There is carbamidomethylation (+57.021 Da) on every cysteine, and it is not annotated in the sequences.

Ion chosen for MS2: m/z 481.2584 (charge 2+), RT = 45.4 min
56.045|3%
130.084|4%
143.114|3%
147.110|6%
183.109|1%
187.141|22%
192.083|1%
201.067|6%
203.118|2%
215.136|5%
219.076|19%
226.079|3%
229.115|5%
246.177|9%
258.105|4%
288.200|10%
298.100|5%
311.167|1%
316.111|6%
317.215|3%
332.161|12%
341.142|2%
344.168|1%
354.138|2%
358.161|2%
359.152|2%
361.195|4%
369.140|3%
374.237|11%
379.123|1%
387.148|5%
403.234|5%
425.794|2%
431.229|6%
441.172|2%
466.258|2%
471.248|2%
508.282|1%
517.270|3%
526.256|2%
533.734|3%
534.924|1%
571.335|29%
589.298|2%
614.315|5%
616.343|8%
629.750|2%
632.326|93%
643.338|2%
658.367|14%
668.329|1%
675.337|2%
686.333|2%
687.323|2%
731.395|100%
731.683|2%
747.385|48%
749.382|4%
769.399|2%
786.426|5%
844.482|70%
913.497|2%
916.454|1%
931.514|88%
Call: TIMVNDIR
Probability correct: 0.98
Mods: none; Precursor error: -4.2 ppm; Intensity explained: 15%; Backbone bonds with an ion: 5 of 7; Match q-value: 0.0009; Protein match: Small ribosomal subunit protein uS9 (rps9, A0A1N5VQZ2); Protein positions: 106-113; Measured neutral mass: 960.502 Da
Peak assignments: y6 at 747.39; a2 at 187.14; y2 at 288.20; y5 at 616.34; b2 at 215.14; y3 at 403.23; y4 at 517.27; b7-H2O at 769.40

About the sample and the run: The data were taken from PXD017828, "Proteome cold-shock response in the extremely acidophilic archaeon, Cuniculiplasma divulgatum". Taxon: Cuniculiplasma divulgatum. The digestion used trypsin.